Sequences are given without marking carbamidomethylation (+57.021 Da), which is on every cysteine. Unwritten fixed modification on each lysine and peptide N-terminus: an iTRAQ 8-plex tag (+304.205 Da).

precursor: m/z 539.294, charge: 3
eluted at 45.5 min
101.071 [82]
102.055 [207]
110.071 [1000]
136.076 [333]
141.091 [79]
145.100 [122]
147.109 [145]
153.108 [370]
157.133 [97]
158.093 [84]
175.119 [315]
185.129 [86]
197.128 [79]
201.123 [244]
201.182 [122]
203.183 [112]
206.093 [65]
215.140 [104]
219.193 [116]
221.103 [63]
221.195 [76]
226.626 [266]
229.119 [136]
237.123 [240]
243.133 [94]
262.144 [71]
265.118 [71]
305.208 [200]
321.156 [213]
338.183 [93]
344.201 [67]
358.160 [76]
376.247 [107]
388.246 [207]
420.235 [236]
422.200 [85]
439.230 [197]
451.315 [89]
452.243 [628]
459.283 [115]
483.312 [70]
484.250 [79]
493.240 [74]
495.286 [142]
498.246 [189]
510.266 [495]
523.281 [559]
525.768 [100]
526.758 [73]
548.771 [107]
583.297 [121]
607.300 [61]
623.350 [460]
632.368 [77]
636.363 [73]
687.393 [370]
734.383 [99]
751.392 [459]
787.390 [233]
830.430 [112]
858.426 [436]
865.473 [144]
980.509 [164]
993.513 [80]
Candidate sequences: {"M[Oxidation]ALDIEIATYR": "99%"}
PTMs: oxidation on M1
Bond coverage: 9 of 10
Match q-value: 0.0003
Measured neutral mass: 1614.860 Da
Interpreted peaks: 175.119 [y1] | 338.183 [y2] | 439.230 [y3] | 510.266 [y4] | 623.350 [y5] | 865.473 [y7] | 980.509 [y8] | 452.243 [b1] | 523.281 [b2] | 636.363 [b3] | 751.392 [b4] | 993.513 [b6] | 158.093 [y1-NH3] | 321.156 [y2-NH3] | 422.200 [y3-NH3] | 493.240 [y4-NH3] | 734.383 [y6-H2O] | 459.283 [b2-CH4SO] | 687.393 [b4-CH4SO] | 495.286 [a2] | 358.160 [int DIE] | 102.055 [immonium E] | 136.076 [immonium Y]

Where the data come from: This sample is of Capra hircus origin. Recorded for this sample: strain: Anhui white goat; material: ovary; itraq mix: prepubertal and pubertal ovaries. For digestion, trypsin was used. What were the spectra measured on? Q Exactive HF.